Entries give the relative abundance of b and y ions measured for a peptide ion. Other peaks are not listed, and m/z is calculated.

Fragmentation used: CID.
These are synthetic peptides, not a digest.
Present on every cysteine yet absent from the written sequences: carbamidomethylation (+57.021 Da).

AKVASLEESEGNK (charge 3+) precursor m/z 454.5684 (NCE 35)
147.113 60 <y1>; 185.626 40 <b4++>; 200.139 180 <b2>; 224.114 20 <y4++>; 229.142 20 <b5++>; 261.156 50 <y2>
267.630 310 <y5++>; 285.684 180 <b6++>; 299.208 110 <b3>; 318.177 599 <y3>; 332.151 260 <y6++>; 350.205 889 <b7++>
370.245 589 <b4>; 396.672 350 <y7++>; 414.727 769 <b8++>; 447.220 320 <y4>; 457.277 20 <b5>; 458.243 20 <b9++>
496.730 350 <y9++>; 522.764 809 <b10++>; 532.249 80 <y10++>; 534.252 909 <y5>; 551.275 150 <b11++>; 570.361 669 <b6>
581.783 360 <y11++>; 608.296 150 <b12++>; 645.830 170 <y12++>; 663.294 999 <y6>; 699.404 370 <b7>; 792.337 190 <y7>
828.446 80 <b8>; 915.478 20 <b9>

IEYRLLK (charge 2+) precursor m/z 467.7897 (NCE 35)
147.113 140 <y1>; 243.134 260 <b2>; 260.197 50 <y2>; 281.653 10 <b4++>; 338.195 20 <b5++>; 346.726 719 <y5++>
373.281 40 <y3>; 394.737 20 <b6++>; 411.248 150 <y6++>; 529.382 60 <y4>; 562.298 70 <b4>; 675.382 250 <b5>
692.445 999 <y5>; 788.466 879 <b6>; 821.488 260 <y6>

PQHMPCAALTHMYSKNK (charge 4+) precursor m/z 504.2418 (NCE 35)
147.113 38 <y1>; 182.092 13 <b3++>; 195.129 13 <y3++>; 226.119 141 <b2>; 238.645 26 <y4++>; 247.613 90 <b4++>
257.467 26 <y6+++>; 261.156 90 <y2>; 296.139 51 <b5++>; 303.153 64 <y7+++>; 320.177 51 <y5++>; 363.178 371 <b3>
374.531 64 <y9+++>; 376.154 577 <b6++>; 385.697 205 <y6++>; 389.251 154 <y3>; 398.210 77 <y10+++>; 411.673 166 <b7++>
415.527 730 <b11+++>; 421.889 102 <y11+++>; 447.191 307 <b8++>; 454.226 128 <y7++>; 459.207 269 <b12+++>; 475.232 115 <y12+++>
476.283 384 <y4>; 494.218 999 <b4>; 513.562 26 <b13+++>; 542.572 38 <b14+++>; 551.263 269 <y14+++>; 554.257 282 <b10++>
561.292 192 <y9++>; 585.271 141 <b15+++>; 591.271 128 <b5>; 596.811 474 <y10++>; 622.787 371 <b11++>; 623.285 679 <b16+++>
632.329 730 <y11++>; 639.346 435 <y5>; 688.307 102 <b12++>; 712.345 269 <y12++>; 751.301 128 <b6>; 760.871 384 <y13++>
769.839 51 <b13++>; 770.387 320 <y6>; 813.355 128 <b14++>; 822.339 77 <b7>; 826.391 26 <y14++>; 877.402 102 <b15++>
893.376 51 <b8>; 894.921 26 <y15++>; 907.445 26 <y7>; 1006.460 13 <b9>; 1107.507 13 <b10>

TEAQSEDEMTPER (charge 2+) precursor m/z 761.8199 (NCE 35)
231.098 60 <b2>; 302.135 50 <b3>; 304.162 10 <y2>; 401.214 999 <y3>; 430.193 80 <b4>; 502.262 529 <y4>
517.225 50 <b5>; 611.256 40 <y10++>; 633.302 160 <y5>; 646.268 300 <b6>; 646.775 110 <y11++>; 877.372 230 <y7>
890.337 70 <b8>; 1006.415 170 <y8>; 1021.378 240 <b9>; 1093.447 450 <y9>; 1122.426 509 <b10>; 1221.505 100 <y10>
1292.542 160 <y11>; 1348.521 40 <b12>

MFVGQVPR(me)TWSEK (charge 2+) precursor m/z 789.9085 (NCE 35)
276.155 10 <y2>; 279.116 80 <b2>; 363.187 60 <y3>; 378.185 70 <b3>; 410.719 10 <y6++>; 435.206 10 <b4>
459.246 20 <y7++>; 508.780 10 <y8++>; 549.267 40 <y4>; 563.265 130 <b5>; 572.809 30 <y9++>; 601.320 280 <y10++>
650.854 519 <y11++>; 652.334 10 <b11++>; 662.333 130 <b6>; 716.856 60 <b12++>; 724.388 190 <y12++>; 759.386 80 <b7>
820.431 40 <y6>; 917.484 999 <y7>; 929.503 40 <b8>; 1016.552 250 <y8>; 1030.550 40 <b9>; 1144.611 50 <y9>
1201.632 290 <y10>; 1216.630 110 <b10>; 1300.701 80 <y11>; 1303.662 60 <b11>; 1432.704 110 <b12>

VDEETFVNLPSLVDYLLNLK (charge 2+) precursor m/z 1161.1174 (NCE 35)
374.240 20 <y3>; 487.324 20 <y4>; 721.304 60 <b6>; 763.471 40 <y6>; 820.372 80 <b7>; 874.503 10 <y15++>
878.498 130 <y7>; 925.027 20 <y16++>; 934.415 90 <b8>; 977.567 90 <y8>; 1047.499 370 <b9>; 1090.651 20 <y9>
1144.552 70 <b10>; 1177.683 40 <y10>; 1274.735 999 <y11>; 1387.820 170 <y12>; 1443.737 30 <b13>; 1501.862 270 <y13>
1600.931 110 <y14>; 1721.827 20 <b15>; 1747.999 10 <y15>; 1834.911 20 <b16>

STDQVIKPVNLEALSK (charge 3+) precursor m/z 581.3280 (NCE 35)
189.087 50 <b2>; 234.145 20 <y2>; 304.114 50 <b3>; 330.700 20 <y6++>; 347.229 10 <y3>; 386.714 20 <b7++>
387.721 40 <y7++>; 418.266 50 <y4>; 432.173 80 <b4>; 437.256 60 <y8++>; 484.774 50 <b9++>; 485.782 210 <y9++>
531.241 230 <b5>; 541.796 90 <b10++>; 547.309 130 <y5>; 549.830 400 <y10++>; 598.338 50 <b11++>; 606.372 699 <y11++>
644.325 170 <b6>; 655.906 559 <y12++>; 660.393 150 <y6>; 662.859 20 <b12++>; 698.378 20 <b13++>; 719.935 340 <y13++>
772.420 40 <b7>; 774.436 120 <y7>; 777.448 999 <y14++>; 798.436 20 <b15++>; 827.972 20 <y15++>; 873.504 30 <y8>
968.541 20 <b9>; 970.557 160 <y9>; 1082.584 10 <b10>

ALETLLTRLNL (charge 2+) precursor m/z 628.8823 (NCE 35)
246.145 200 <y2>; 314.171 40 <b3>; 359.229 190 <y3>; 415.219 50 <b4>; 449.771 150 <b8++>; 472.300 20 <y8++>
506.314 220 <b9++>; 515.330 290 <y4>; 528.303 300 <b5>; 536.822 100 <y9++>; 563.335 999 <b10++>; 593.364 70 <y10++>
616.378 280 <y5>; 641.387 150 <b6>; 729.462 509 <y6>; 742.435 170 <b7>; 842.546 70 <y7>; 898.536 500 <b8>
943.594 90 <y8>; 1011.620 769 <b9>; 1072.636 40 <y9>; 1125.663 40 <b10>

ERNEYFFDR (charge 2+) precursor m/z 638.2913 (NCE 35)
286.151 45 <b2>; 290.146 22 <y2>; 400.194 45 <b3>; 420.188 45 <b6++>; 437.214 101 <y3>; 438.698 22 <y6++>
495.719 22 <y7++>; 529.237 180 <b4>; 551.235 22 <b8++>; 573.770 999 <y8++>; 584.283 180 <y4>; 692.300 56 <b5>
747.346 314 <y5>; 839.368 90 <b6>; 876.389 56 <y6>; 986.437 90 <b7>; 990.432 202 <y7>; 1101.464 618 <b8>

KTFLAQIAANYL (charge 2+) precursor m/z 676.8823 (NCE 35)
230.150 70 <b2>; 295.165 290 <y2>; 377.218 40 <b3>; 409.208 130 <y3>; 472.782 40 <b9++>; 480.245 210 <y4>
490.302 300 <b4>; 529.803 80 <b10++>; 551.282 390 <y5>; 561.340 470 <b5>; 611.335 939 <b11++>; 664.366 280 <y6>
689.398 320 <b6>; 792.425 280 <y7>; 802.482 999 <b7>; 863.462 330 <y8>; 873.519 699 <b8>; 944.556 490 <b9>
976.546 60 <y9>; 1058.599 470 <b10>; 1123.615 230 <y10>; 1221.663 50 <b11>

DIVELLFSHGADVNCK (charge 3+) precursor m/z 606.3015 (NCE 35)
229.118 80 <b2>; 328.187 40 <b3>; 421.186 30 <y3>; 450.703 50 <y8++>; 457.229 30 <b4>; 494.219 60 <y9++>
520.255 40 <y4>; 527.782 20 <b9++>; 556.293 30 <b10++>; 567.753 150 <y10++>; 570.313 70 <b5>; 591.811 140 <b11++>
624.296 150 <y11++>; 635.282 100 <y5>; 649.325 30 <b12++>; 680.838 130 <y12++>; 683.397 80 <b6>; 698.859 20 <b13++>
745.359 310 <y13++>; 763.340 40 <y7>; 794.893 999 <y14++>; 830.466 20 <b7>; 917.498 10 <b8>; 1111.578 10 <b10>

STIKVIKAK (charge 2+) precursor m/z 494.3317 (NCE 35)
189.087 182 <b2>; 218.150 272 <y2>; 343.750 91 <y6++>; 346.245 182 <y3>; 400.292 636 <y7++>; 421.279 182 <b8++>
430.266 454 <b4>; 450.816 182 <y8++>; 459.329 818 <y4>; 529.334 545 <b5>; 558.397 999 <y5>; 642.419 454 <b6>
686.492 818 <y6>; 770.513 182 <b7>; 799.576 272 <y7>; 841.551 636 <b8>